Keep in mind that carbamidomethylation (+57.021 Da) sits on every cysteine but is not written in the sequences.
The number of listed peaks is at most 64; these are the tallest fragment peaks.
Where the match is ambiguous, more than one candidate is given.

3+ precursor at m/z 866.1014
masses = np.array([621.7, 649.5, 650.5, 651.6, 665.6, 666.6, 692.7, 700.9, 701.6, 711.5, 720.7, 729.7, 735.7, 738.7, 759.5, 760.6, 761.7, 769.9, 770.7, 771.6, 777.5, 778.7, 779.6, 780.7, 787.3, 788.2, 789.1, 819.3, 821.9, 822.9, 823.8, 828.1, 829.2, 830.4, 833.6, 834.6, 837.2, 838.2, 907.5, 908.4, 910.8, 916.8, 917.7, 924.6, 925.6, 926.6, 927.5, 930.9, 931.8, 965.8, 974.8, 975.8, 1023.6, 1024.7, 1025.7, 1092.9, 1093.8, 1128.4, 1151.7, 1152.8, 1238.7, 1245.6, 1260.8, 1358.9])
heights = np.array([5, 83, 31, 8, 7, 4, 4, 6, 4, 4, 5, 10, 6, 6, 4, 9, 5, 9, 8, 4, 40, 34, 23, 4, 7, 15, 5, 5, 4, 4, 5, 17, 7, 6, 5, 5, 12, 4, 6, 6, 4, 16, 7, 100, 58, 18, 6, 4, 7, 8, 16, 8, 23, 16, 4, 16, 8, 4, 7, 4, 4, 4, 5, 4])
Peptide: SSS[Phospho]APLIHGLSDLSQVFQPYTLR, outside chance, 35%; or SS[Phospho]SAPLIHGLSDLSQVFQPYTLR, outside chance, 30%; or S[Phospho]SSAPLIHGLSDLSQVFQPYTLR, outside chance, 30%
The fragments leave the site open.
From protein: PABIR family member 2 (PABIR2, Q7Z309) | Location: 23-45 | Precursor neutral mass: 2595.282 Da
Marked peaks for the leading candidate: 649.5 -> y5+, 777.5 -> y6+, 924.6 -> y7+, 1023.6 -> y8+, 1151.7 -> y9+, 1238.7 -> y10+, 1092.9 -> y19++, 1128.4 -> y20++, 1245.6 -> b12+, 974.8 -> b18++, 759.5 -> y6-H2O+, 907.5 -> y7-NH3+, 1260.8 -> b13-H3PO4+, 738.7 -> b15-H3PO4++, 788.2 -> b16-H3PO4++, 828.1 -> b16-H2O++, 837.2 -> b16++ or y22+++, 650.5 -> y5+ iso1, 925.6 -> y7+ iso1, 1024.7 -> y8+ iso1, 1152.8 -> y9+ iso1

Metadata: organism=Homo sapiens. The sample: strain: HEK293 SHP2 knockout; material: cells; genotype: SHP2 C459S/D425A substrate-trapping mutant; treatment: EGF. Enzymatic digestion was performed using trypsin. Acquired on LTQ Orbitrap Velos with CID. MS2 resolution: low (0.5 m/z tolerance).